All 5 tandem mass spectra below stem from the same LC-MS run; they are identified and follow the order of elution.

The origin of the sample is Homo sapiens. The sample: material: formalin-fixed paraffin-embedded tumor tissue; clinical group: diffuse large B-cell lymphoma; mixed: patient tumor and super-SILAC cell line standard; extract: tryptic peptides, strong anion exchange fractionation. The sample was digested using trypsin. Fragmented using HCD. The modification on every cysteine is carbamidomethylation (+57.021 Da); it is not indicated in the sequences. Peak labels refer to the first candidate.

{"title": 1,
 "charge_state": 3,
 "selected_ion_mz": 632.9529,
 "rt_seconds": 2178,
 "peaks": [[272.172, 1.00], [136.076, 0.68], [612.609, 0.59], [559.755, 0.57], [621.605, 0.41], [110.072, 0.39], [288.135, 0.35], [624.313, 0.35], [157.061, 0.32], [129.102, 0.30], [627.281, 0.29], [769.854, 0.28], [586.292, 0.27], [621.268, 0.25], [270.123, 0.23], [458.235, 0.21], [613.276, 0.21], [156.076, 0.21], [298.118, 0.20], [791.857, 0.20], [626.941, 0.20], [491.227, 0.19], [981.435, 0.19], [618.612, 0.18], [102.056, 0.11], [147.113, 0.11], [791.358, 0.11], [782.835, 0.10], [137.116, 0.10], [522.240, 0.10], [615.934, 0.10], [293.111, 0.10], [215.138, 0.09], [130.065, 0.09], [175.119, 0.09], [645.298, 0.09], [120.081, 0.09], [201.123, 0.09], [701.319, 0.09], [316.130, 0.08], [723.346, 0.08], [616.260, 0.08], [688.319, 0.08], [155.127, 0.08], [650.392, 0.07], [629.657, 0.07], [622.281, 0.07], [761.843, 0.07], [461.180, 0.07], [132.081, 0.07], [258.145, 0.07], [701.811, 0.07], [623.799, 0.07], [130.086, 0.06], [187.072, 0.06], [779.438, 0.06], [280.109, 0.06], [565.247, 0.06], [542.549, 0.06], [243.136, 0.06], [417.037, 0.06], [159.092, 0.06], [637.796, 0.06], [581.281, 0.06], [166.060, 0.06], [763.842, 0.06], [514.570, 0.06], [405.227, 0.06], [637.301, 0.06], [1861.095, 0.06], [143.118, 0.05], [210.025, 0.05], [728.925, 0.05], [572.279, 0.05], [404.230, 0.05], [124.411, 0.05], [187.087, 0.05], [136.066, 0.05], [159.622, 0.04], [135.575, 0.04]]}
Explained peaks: 175.12 [y_1] | 272.17 [y_2] | 458.24 [y_4] | 586.29 [y_5] | 723.35 [y_6] | 981.44 [y_9] | 491.23 [y_9^2] | 559.76 [y_10^2] | 623.80 [y_11^2] | 688.32 [y_12^2] | 769.85 [y_13^2] | 626.94 [p-18^3] | 627.28 [p-17^3] | 102.06 [E immonium] | 110.07 [H immonium] | 136.08 [Y immonium] | 159.09 [W immonium]
First choice: (carb)-EWYEKHGNSHQGEPR 0.85; else EWYEK(carb)HGNSHQGEPR 0.15
Formula: C81H113N27O27
Error: +3.7 ppm
Backbone bonds with an ion: 10 of 14
From protein: Keratin, type I cytoskeletal 10 (KRT10, P13645)

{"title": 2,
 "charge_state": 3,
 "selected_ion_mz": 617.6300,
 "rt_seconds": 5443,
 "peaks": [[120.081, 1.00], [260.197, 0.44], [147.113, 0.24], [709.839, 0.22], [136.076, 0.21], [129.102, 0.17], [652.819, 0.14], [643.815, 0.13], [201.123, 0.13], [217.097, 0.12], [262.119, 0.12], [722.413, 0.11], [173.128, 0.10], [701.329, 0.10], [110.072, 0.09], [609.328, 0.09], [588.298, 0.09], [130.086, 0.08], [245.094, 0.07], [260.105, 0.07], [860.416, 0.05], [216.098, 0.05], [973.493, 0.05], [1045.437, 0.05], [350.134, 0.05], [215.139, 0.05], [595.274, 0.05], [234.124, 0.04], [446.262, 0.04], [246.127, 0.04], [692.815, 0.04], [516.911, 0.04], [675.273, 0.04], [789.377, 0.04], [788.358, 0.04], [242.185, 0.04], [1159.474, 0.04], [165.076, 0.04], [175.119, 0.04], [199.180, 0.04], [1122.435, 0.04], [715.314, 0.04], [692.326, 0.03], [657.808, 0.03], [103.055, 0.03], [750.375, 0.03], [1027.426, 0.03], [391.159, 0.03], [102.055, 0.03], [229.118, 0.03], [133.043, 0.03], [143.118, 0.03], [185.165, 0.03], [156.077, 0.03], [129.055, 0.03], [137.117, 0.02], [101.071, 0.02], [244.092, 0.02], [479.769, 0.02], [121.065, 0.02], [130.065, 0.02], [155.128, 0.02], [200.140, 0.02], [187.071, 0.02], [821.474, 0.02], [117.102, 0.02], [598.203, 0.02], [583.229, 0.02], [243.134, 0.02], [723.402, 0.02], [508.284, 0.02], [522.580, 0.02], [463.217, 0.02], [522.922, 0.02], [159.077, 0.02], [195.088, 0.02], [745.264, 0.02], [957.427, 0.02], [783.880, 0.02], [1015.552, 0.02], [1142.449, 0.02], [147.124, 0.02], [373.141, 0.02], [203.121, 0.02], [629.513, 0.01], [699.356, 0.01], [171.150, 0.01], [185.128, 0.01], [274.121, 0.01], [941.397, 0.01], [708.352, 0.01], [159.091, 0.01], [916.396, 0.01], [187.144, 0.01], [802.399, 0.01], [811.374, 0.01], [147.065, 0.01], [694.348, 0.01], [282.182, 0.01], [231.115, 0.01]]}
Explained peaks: 147.11 [y_1] | 260.20 [y_2] | 446.26 [y_4] | 609.33 [y_5] | 722.41 [y_6] | 821.47 [y_7] | 479.77 [y_8^2] | 1015.55 [y_9] | 508.28 [y_9^2] | 588.30 [y_10^2] | 652.82 [y_11^2] | 709.84 [y_12^2] | 129.10 [y_1-18] | 130.09 [y_1-17] | 242.19 [y_2-18] | 643.82 [y_11-18^2] | 701.33 [y_12-17^2] | 159.08 [internal-AD-28] | 187.07 [internal-AD] | 195.09 [internal-GH] | 201.12 [internal-DI-28] | 216.10 [internal-NE-28] | 229.12 [internal-DI] | 234.12 [internal-FN-28] | 244.09 [internal-NE] | 262.12 [internal-FN] | 350.13 [internal-YAD] | 391.16 [internal-FNE] | 463.22 [internal-LYAD] | 102.06 [E immonium] | 110.07 [H immonium] | 120.08 [F immonium] | 133.04 [C(cam) immonium] | 136.08 [Y immonium]
First choice: (ac)-DKFNECGHVLYADIK 0.98
Formula: C82H123N21O26S
Error: +0.7 ppm
Backbone bonds with an ion: 11 of 14
From protein: Heterogeneous nuclear ribonucleoprotein M (HNRNPM, P52272)

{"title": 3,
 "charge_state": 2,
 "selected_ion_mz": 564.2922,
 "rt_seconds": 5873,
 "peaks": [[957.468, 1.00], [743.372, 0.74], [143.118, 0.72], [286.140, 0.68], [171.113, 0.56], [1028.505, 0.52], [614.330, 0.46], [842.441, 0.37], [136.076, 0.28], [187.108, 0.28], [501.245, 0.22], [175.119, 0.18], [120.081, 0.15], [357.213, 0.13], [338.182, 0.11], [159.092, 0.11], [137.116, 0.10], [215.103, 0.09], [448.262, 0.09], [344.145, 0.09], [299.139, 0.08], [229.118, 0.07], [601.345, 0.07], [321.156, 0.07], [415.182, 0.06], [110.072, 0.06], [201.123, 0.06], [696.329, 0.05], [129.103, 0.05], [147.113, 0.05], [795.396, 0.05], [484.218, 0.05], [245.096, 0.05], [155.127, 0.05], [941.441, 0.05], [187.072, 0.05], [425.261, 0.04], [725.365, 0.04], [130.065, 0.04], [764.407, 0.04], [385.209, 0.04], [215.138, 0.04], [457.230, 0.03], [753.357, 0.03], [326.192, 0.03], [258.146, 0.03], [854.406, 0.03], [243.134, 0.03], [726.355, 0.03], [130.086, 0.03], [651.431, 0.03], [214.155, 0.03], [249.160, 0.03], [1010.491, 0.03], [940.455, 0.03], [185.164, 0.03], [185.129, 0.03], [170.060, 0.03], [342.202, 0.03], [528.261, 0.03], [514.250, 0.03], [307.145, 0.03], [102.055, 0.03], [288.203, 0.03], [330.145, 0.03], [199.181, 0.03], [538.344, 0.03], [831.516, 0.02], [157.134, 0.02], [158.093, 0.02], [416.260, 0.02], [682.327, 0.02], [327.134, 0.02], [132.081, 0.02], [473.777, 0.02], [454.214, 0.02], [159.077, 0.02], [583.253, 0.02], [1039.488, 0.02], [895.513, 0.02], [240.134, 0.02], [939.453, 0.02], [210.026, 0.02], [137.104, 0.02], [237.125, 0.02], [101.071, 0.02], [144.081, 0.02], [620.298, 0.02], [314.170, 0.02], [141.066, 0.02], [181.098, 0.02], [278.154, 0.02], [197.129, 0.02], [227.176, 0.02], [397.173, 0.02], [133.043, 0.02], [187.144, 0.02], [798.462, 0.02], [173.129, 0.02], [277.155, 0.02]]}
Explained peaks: 175.12 [y_1] | 338.18 [y_2] | 501.25 [y_3] | 614.33 [y_4] | 743.37 [y_5] | 842.44 [y_6] | 957.47 [y_7] | 1028.51 [y_8] | 171.11 [b_2] | 286.14 [b_3] | 385.21 [b_4] | 514.25 [b_5] | 158.09 [y_1-17] | 321.16 [y_2-17] | 484.22 [y_3-17] | 725.37 [y_5-18] | 939.45 [y_7-18] | 1010.49 [y_8-18] | 143.12 [a_2] | 258.15 [a_3] | 357.21 [a_4] | 159.08 [internal-AN(deam)-28] | 187.07 [internal-AN(deam)] | 187.11 [internal-N(deam)V-28] | 201.12 [internal-VE-28] | 215.10 [internal-N(deam)V] | 215.14 [internal-EL-28] | 229.12 [internal-VE] | 243.13 [internal-EL] | 249.16 [internal-LY-28] | 277.16 [internal-LY] | 299.14 [internal-YY-28] | 327.13 [internal-YY] | 342.20 [internal-VEL] | 344.15 [internal-N(deam)VE] | 415.18 [internal-AN(deam)VE] | 457.23 [internal-N(deam)VEL] | 102.06 [E immonium] | 136.08 [Y immonium]
First choice: VAN(deam)VELYYR 0.99
Formula: C52H78N12O16
Error: +3.5 ppm
Backbone bonds with an ion: 8 of 8
From protein: Clathrin heavy chain 1 (CLTC, Q00610)

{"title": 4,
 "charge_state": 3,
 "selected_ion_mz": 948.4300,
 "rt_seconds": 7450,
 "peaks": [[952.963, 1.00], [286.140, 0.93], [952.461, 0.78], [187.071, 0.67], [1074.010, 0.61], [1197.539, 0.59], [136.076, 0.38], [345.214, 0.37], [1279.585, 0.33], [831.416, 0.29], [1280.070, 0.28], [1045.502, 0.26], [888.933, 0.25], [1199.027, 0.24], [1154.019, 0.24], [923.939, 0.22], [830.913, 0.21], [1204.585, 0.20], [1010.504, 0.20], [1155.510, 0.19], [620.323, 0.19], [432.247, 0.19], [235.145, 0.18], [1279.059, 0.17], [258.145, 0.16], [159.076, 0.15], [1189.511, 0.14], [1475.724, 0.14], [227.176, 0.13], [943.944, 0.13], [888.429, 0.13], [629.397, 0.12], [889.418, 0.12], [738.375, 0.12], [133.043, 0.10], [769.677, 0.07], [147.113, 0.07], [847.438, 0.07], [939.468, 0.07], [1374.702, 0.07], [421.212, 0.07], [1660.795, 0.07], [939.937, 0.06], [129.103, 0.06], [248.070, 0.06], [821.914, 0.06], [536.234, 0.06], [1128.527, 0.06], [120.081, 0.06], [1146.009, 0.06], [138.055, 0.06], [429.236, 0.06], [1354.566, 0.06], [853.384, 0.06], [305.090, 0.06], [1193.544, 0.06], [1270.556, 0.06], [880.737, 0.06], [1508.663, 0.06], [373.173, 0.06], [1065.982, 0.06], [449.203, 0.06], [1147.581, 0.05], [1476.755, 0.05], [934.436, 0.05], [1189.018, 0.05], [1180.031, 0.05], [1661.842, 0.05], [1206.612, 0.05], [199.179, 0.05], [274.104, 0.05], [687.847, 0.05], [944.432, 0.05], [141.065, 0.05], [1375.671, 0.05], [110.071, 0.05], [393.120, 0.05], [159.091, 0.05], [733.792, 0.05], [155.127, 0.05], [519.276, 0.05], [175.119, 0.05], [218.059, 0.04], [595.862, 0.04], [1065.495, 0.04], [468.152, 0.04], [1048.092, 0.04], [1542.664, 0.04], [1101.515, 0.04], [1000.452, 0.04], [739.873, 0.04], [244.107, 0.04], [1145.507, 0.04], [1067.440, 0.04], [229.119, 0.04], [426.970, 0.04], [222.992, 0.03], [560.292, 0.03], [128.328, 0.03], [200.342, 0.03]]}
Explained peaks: 147.11 [y_1] | 345.21 [y_3] | 432.25 [y_4] | 519.28 [y_5] | 620.32 [y_6] | 847.44 [y_8] | 1010.50 [y_9] | 1147.58 [y_10] | 1204.59 [y_11] | 1374.70 [y_13] | 687.85 [y_13^2] | 1475.72 [y_14] | 738.38 [y_14^2] | 830.91 [y_16^2] | 888.43 [y_17^2] | 923.94 [y_18^2] | 952.46 [y_19^2] | 1045.50 [y_20^2] | 1074.01 [y_21^2] | 1154.02 [y_22^2] | 1197.54 [y_23^2] | 1279.06 [y_24^2] | 187.07 [b_2] | 286.14 [b_3] | 449.20 [b_4] | 536.23 [b_5] | 1067.44 [b_10] | 129.10 [y_1-18] | 821.91 [y_16-18^2] | 943.94 [y_19-17^2] | 1065.50 [y_21-17^2] | 1145.51 [y_22-17^2] | 1189.02 [y_23-17^2] | 1270.56 [y_24-17^2] | 159.08 [a_2] | 258.15 [a_3] | 218.06 [internal-CG] | 229.12 [internal-EV] | 244.11 [internal-GW] | 248.07 [internal-SC] | 305.09 [internal-SCG] | 373.17 [internal-TSSP] | 468.15 [internal-YSCG] | 110.07 [H immonium] | 133.04 [C(cam) immonium] | 136.08 [Y immonium] | 159.09 [W immonium] | 831.42 [y_16^2 M+1] | 888.93 [y_17^2 M+1] | 952.96 [y_19^2 M+1] | 1146.01 [y_22-17^2 M+1] | 1189.51 [y_23-17^2 M+1]
First choice: GEVYSCGWGADGQTGLGHYNITSSPTK selected as M+1 0.90
Formula: C122H180N34O43S
Backbone bonds with an ion: 21 of 26
From protein: RCC1-like G exchanging factor-like protein (RCC1L, Q96I51)

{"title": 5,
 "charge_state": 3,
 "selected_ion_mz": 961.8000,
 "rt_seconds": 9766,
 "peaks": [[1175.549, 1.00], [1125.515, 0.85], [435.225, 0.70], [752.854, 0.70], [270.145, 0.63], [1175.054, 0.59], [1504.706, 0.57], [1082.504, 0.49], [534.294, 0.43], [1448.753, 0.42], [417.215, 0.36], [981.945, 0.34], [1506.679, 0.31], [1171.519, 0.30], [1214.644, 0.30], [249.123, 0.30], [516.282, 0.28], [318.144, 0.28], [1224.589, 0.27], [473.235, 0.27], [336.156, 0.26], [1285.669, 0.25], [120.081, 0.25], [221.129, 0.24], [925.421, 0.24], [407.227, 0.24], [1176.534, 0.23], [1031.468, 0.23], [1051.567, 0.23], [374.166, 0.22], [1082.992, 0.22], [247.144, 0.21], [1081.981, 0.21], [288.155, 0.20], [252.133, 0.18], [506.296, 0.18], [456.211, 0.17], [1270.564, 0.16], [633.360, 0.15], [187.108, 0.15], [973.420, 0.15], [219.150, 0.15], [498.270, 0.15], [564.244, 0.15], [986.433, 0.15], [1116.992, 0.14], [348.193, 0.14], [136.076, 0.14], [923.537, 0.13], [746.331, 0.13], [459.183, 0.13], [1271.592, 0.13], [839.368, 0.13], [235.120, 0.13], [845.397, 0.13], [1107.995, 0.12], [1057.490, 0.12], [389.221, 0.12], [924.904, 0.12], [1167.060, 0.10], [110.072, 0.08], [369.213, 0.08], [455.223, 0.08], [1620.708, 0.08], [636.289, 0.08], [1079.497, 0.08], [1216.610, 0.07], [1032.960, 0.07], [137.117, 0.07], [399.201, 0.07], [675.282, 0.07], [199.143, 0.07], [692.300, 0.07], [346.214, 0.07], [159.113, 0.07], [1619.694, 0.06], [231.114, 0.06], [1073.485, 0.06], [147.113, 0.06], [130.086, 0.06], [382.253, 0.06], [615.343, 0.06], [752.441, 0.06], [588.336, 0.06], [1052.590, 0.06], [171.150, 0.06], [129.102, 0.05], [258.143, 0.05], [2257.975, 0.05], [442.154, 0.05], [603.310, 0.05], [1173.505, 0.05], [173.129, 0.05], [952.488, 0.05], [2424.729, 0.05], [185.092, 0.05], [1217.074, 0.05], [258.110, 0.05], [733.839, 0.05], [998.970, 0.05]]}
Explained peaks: 147.11 [y_1] | 564.24 [y_4] | 692.30 [y_5] | 839.37 [y_6] | 986.43 [y_7] | 1057.49 [y_8] | 1171.52 [y_9] | 1270.56 [y_10] | 1504.71 [y_12] | 752.85 [y_12^2] | 924.90 [y_15^2] | 981.95 [y_16^2] | 1031.47 [y_17^2] | 1081.98 [y_18^2] | 1125.52 [y_19^2] | 1175.05 [y_20^2] | 187.11 [b_2] | 288.16 [b_3] | 435.23 [b_4] | 534.29 [b_5] | 633.36 [b_6] | 1224.59 [b_22^2] | 129.10 [y_1-18] | 130.09 [y_1-17] | 258.14 [y_2-17] | 675.28 [y_5-17] | 973.42 [y_16-17^2] | 1073.49 [y_18-17^2] | 1116.99 [y_19-17^2] | 270.15 [b_3-18] | 417.22 [b_4-18] | 516.28 [b_5-18] | 615.34 [b_6-18] | 159.11 [a_2] | 407.23 [a_4] | 506.30 [a_5] | 171.15 [internal-VV-28] | 199.14 [internal-VV] | 219.15 [internal-FV-28] | 221.13 [internal-TF-28] | 231.11 [internal-TF-18] | 235.12 [internal-PH] | 247.14 [internal-FV] | 249.12 [internal-TF] | 258.11 [internal-QE] | 318.14 [internal-STF-18] | 336.16 [internal-STF] | 346.21 [internal-FVV] | 348.19 [internal-TFV] | 459.18 [internal-NTQD] | 110.07 [H immonium] | 120.08 [F immonium] | 1175.55 [y_20^2 M+1]
First choice: VSTFVVSTVNTQDPHVNAFFQECQK selected as M+1 0.90
Formula: C127H192N34O41S
Backbone bonds with an ion: 19 of 24
From protein: Dedicator of cytokinesis protein 10 (DOCK10, Q96BY6)